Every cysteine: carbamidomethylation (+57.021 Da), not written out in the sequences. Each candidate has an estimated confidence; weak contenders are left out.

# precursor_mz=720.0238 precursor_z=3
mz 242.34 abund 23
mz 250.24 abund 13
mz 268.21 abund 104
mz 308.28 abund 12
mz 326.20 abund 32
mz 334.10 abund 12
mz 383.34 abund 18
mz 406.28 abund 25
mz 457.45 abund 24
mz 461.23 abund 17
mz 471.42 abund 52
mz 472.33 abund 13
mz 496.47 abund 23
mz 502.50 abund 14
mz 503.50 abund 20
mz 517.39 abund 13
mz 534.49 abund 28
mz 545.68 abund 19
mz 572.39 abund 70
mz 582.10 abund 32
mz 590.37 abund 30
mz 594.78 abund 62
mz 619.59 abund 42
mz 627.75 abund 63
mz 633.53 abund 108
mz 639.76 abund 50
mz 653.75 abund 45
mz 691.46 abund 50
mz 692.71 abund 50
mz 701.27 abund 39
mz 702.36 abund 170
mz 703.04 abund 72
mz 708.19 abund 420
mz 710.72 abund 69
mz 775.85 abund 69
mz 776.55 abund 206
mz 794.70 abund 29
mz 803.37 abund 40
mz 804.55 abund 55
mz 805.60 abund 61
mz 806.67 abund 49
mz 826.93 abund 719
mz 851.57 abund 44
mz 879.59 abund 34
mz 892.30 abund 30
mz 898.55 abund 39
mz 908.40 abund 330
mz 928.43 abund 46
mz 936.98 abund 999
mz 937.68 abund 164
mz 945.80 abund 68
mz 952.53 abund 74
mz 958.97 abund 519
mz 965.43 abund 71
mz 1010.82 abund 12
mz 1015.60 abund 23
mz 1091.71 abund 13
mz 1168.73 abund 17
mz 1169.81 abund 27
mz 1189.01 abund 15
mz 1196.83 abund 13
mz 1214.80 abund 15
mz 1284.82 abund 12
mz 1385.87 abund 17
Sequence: QITYTFTDYVDK(+8.01)YEDIK(+8.01)
Estimated probability: 0.99
Modifications: a heavy SILAC label on K12 and a heavy SILAC label on K17; Elemental formula: C87[13C]12H144N16[15N]4O33; Calculated mass: 2157.0489 Da; Precursor error: +0.3 ppm; Backbone bonds with an ion: 9 of 16; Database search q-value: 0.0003; Protein: Serine-aspartate repeat-containing protein E (sdrE, O86489); Location: 368-384; Organism: Staphylococcus aureus; Precursor neutral mass: 2157.050 Da; Residues whose order the peaks leave open: T7-D8, Y9-D11, K12-D15, I16-K17
Annotated peaks: {"b15-H2O²⁺": 936.98, "y13²⁺": 826.93, "y15²⁺": 958.97, "y14²⁺": 908.40, "y12²⁺": 776.55, "y11²⁺": 702.36, "y2": 268.21, "b8-H2O": 952.53, "y9²⁺": 594.78, "b14-H2O²⁺": 879.59, "b3-NH3": 326.20, "b5-NH3": 590.37, "y6²⁺": 406.28, "y16²⁺": 1015.60, "b2": 242.34}

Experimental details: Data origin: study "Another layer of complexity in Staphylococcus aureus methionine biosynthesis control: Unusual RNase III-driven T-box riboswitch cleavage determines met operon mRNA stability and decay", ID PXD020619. organism=Staphylococcus aureus subsp. aureus str. Newman. Digestion: trypsin. Fragment masses are of low resolution, good to about 0.5 m/z.